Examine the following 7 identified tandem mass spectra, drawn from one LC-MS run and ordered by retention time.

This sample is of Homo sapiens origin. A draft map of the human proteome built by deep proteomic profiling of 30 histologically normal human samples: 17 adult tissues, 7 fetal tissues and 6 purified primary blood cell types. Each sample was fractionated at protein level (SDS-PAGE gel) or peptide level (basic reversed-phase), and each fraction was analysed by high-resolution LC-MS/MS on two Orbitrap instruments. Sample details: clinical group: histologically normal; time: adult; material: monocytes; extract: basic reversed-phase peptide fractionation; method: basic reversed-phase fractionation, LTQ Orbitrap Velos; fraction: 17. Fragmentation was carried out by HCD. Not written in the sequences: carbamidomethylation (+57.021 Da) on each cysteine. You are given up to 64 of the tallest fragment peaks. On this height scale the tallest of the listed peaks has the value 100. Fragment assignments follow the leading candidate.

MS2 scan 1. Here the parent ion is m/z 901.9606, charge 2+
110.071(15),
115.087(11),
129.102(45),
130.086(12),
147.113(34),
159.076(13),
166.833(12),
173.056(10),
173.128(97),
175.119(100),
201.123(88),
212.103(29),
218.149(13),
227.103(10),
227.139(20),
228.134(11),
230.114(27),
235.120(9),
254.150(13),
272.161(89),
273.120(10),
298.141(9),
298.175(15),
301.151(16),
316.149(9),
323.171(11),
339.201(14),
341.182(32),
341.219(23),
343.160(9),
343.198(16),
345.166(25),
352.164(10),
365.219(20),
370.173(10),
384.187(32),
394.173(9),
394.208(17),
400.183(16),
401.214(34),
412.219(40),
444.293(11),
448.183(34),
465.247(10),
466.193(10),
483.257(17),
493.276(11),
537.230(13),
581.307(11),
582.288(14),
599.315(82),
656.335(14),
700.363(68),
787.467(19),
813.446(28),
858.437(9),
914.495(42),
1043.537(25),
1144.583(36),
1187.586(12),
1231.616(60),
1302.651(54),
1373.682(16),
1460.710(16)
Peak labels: y1 (175.119); y3 (401.214); y5 (599.315); y6 (700.363); y7 (813.446); y8 (914.495); y9 (1043.537); y10 (1144.583); y11 (1231.616); y12 (1302.651); y13 (1373.682); y14 (1460.710); y17^2+ (858.437); b2 (201.123); b3 (272.161); b4 (343.198); y3-NH3 (384.187); y5-H2O (581.307); y5-NH3 (582.288); b3-H2O (254.150); b5-H2O (412.219); b6-H2O (483.257); a2 (173.128); int(AS) (159.076); int(AAS-H2O) (212.103); int(PE) (227.103); int(AAS) (230.114); int(AASA) (301.151)
Potential peptides:
1. SLAASAASTETLTPTPER - 0.99
Calculated monoisotopic mass: 1801.9058 Da; Protein match: Proline-serine-threonine phosphatase-interacting protein 1 (PSTPIP1, O43586); Species: Homo sapiens

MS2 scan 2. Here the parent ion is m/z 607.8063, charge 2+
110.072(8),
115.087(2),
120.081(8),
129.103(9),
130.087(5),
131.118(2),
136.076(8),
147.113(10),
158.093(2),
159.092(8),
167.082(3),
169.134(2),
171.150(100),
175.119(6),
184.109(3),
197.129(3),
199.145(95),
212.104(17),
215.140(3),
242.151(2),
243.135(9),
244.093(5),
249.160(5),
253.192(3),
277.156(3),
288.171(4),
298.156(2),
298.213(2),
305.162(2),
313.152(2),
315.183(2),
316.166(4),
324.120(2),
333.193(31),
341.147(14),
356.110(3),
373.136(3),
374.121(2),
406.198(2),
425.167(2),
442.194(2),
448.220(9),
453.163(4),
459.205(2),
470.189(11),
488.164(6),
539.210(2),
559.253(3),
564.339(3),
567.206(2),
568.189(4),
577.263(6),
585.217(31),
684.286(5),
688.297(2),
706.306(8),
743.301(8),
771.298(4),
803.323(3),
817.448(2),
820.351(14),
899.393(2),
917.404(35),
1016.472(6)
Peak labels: y1 (147.113); y2 (333.193); y3 (448.220); y4 (577.263); y5 (706.306); y6 (820.351); y7 (917.404); y7^2+ (459.205); y8 (1016.472); b2 (199.145); b3 (298.213); y1-H2O (129.103); y1-NH3 (130.087); y2-H2O (315.183); y2-NH3 (316.166); y4-H2O (559.253); y5-H2O (688.297); y6-NH3 (803.323); y7-H2O (899.393); a2 (171.150); int(VP-CO) (169.134); int(PN-CO) (184.109); int(VP) (197.129); int(PN) (212.104); int(NE) (244.093); int(PNE) (341.147); int(EED-H2O) (356.110); int(NEE) (373.136); int(EED) (374.121); int(PNEE) (470.189); int(NEED) (488.164); int(PNEED) (585.217); int(PNEEDW) (771.298); Imm-W (159.092)
Potential peptides:
1. VVVPNEEDWK - 0.99
Calculated monoisotopic mass: 1213.5979 Da; Protein match: Heterogeneous nuclear ribonucleoprotein U-like protein 2 (HNRNPUL2, Q1KMD3); Species: Homo sapiens

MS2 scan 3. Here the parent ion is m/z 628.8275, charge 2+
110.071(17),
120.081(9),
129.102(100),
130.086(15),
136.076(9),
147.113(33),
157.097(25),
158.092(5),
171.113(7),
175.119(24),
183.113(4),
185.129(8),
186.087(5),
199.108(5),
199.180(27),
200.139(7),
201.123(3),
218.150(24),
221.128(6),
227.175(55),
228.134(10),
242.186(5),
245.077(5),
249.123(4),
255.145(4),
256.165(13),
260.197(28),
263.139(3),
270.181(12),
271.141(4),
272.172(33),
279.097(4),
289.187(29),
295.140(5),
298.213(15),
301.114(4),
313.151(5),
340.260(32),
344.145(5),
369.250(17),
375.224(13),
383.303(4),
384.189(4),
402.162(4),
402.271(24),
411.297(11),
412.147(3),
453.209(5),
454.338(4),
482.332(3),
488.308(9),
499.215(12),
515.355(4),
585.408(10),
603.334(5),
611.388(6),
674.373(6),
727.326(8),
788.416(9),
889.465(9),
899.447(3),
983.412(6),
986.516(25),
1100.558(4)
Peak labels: y1 (147.113); y2 (260.197); y3 (375.224); y4 (488.308); y5 (603.334); y6 (674.373); y7 (788.416); y8 (889.465); y9 (986.516); y10 (1100.558); b1 (157.097); b2 (271.141); y1-NH3 (130.086); y2-H2O (242.186); a1 (129.102); int(NPT-H2O) (295.140); int(NAD) (301.114); int(NPT) (313.151); int(DID) (344.145); int(PTNA) (384.189); int(TNAD) (402.162); int(PTNAD) (499.215)
Potential peptides:
1. [Carbamyl]-INPTNADIDLK - 0.99
Calculated monoisotopic mass: 1255.6408 Da

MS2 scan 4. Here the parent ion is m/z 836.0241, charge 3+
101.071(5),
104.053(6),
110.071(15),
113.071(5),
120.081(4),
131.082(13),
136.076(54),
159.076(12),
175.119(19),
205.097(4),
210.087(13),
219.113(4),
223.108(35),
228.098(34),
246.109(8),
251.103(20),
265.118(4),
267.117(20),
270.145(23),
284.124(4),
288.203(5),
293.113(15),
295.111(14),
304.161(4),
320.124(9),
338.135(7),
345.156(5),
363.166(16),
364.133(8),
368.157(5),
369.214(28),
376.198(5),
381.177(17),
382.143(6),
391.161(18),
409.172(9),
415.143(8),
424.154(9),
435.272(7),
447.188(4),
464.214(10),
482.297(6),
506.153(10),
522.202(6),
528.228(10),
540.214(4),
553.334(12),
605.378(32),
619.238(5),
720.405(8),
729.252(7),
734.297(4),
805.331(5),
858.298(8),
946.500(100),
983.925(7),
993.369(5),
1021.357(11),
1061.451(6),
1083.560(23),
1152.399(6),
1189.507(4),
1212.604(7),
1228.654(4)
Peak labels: y1 (175.119); y2 (288.203); y3 (435.272); y5 (605.378); y6 (720.405); y8 (946.500); y9 (1083.560); y10 (1212.604); y16^2+ (983.925); b2 (159.076); b3 (246.109); b4 (409.172); b5 (540.214); b3-H2O (228.098); b4-H2O (391.161); b5-H2O (522.202); a2 (131.082); a4 (381.177); int(SY-CO) (223.108); int(SY) (251.103); int(YE-CO) (265.118); int(YM-CO) (267.117); int(YE) (293.113); int(YM) (295.111); int(SSY-H2O) (320.124); int(SSY) (338.135); int(SYM-H2O) (364.133); int(TEH) (368.157); int(SYM) (382.143); int(MYE) (424.154); Imm-M (104.053); Imm-H (110.071); Imm-F (120.081); Imm-Y (136.076)
Potential peptides:
1. ASSYMYEMDDTEHPEDGIFIR - 0.99
Calculated monoisotopic mass: 2505.0464 Da; Protein match: Mitotic checkpoint protein BUB3 (BUB3, O43684); Species: Homo sapiens

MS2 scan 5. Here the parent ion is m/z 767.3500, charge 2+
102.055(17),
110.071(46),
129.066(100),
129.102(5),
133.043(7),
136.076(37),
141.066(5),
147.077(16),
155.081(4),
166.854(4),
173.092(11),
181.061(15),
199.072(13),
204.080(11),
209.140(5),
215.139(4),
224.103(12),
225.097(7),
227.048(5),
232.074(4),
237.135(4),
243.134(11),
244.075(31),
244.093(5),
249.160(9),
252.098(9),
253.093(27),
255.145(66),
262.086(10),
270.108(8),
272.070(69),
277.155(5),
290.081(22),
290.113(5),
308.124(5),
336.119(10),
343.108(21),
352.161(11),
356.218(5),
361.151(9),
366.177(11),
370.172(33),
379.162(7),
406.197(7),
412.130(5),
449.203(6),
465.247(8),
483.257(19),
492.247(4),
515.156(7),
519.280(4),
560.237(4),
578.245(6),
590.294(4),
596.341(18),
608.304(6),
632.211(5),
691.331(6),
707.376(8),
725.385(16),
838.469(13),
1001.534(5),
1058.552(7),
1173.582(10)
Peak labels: y2 (255.145); y3 (370.172); y4 (483.257); y5 (596.341); y6 (725.385); y7 (838.469); y8 (1001.534); y9 (1058.552); y10 (1173.582); b2 (290.081); y2-H2O (237.135); y3-H2O (352.161); y4-H2O (465.247); y6-H2O (707.376); b2-H2O (272.070); b3-H2O (343.108); b5-H2O (515.156); a1 (102.055); a2 (262.086); int(CA-CO) (204.080); int(LE-CO) (215.139); int(DH-CO) (225.097); int(CA) (232.074); int(LE) (243.134); int(AN[Deamidated]G) (244.093); int(YL-CO) (249.160); int(DH) (253.093); int(YL) (277.155); int(N[Deamidated]GY) (336.119); int(LEL) (356.218); int(LDH) (366.177); int(YLE) (406.197); int(N[Deamidated]GYL) (449.203); int(YLEL) (519.280); Imm-H (110.071); Imm-C(cam) (133.043); Imm-Y (136.076)
Potential peptides:
1. ECAN[Deamidated]GYLELLDHV - 0.99
Calculated monoisotopic mass: 1532.6817 Da; Protein match: Talin-1 (TLN1, Q9Y490); Species: Homo sapiens

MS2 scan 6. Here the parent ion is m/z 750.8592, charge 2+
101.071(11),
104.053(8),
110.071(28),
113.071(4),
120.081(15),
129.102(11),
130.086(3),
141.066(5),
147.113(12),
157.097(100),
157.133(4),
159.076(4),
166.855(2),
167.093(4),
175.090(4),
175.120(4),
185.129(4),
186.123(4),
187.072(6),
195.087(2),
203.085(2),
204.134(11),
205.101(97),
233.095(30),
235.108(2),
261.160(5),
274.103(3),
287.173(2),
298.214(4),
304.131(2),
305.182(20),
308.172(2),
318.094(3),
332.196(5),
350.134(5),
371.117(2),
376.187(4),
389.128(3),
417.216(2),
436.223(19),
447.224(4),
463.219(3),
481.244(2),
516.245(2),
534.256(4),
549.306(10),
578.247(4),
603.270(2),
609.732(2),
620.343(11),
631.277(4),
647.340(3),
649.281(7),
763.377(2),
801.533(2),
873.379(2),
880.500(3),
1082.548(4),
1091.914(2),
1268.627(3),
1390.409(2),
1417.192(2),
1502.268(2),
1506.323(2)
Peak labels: y1 (147.113); y2 (204.134); y3 (305.182); y4 (436.223); y5 (549.306); y6 (620.343); y8 (880.500); y10 (1082.548); y12 (1268.627); b2 (233.095); b3 (304.131); y1-H2O (129.102); y1-NH3 (130.086); y2-H2O (186.123); y3-H2O (287.173); a2 (205.101); int(TG-H2O) (141.066); int(LA-CO) (157.133); int(TG) (159.076); int(MA-CO) (175.090); int(LA) (185.129); int(AD) (187.072); int(MA) (203.085); int(FL) (261.160); int(ADS) (274.103); int(LAL) (298.214); int(DSD) (318.094); int(FLA) (332.196); int(SDF) (350.134); int(DFL) (376.187); int(ADSD) (389.128); int(ALMT) (417.216); int(DFLA) (447.224); int(SDFL) (463.219); Imm-M (104.053); Imm-F (120.081)
Potential peptides:
1. TMADSDFLALMTGK - 0.99
Calculated monoisotopic mass: 1499.7000 Da; Protein match: Sterol carrier protein 2 (SCP2, P22307); Species: Homo sapiens

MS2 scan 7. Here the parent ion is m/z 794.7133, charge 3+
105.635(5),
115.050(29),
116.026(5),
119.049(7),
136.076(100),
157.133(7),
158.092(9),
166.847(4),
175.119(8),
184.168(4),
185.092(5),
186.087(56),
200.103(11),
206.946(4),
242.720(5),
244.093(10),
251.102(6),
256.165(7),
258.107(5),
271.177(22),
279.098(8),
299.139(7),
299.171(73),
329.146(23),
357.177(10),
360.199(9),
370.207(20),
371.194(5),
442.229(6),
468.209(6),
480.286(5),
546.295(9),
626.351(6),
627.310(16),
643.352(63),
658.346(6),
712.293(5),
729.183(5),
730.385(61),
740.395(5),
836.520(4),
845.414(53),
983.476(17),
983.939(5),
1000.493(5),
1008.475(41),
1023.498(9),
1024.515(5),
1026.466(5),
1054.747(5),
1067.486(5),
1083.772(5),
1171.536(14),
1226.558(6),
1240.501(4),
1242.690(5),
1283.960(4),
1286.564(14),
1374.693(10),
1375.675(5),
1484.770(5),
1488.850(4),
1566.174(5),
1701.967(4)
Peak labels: y1 (175.119); y3 (360.199); y5 (546.295); y6 (643.352); y7 (730.385); y8 (845.414); y9 (1008.475); y10 (1171.536); y11 (1286.564); b1 (115.050); b2 (186.087); b3 (299.171); b4 (370.207); b6 (627.310); b7 (740.395); b9 (983.476); a2 (158.092); a3 (271.177); int(SP) (185.092); int(AQ) (200.103); int(NE) (244.093); int(DY-CO) (251.102); int(AIA) (256.165); int(QE) (258.107); int(DY) (279.098); int(AQE) (329.146); int(ELN) (357.177); int(QEL) (371.194); int(IAQE) (442.229); Imm-Y (136.076)
Potential peptides:
1. [Carbamyl]-AAIAQELNELDYYDSPSVNAR - 0.99
Calculated monoisotopic mass: 2381.1135 Da; Protein match: Alpha-actinin-1 (ACTN1, P12814); Species: Homo sapiens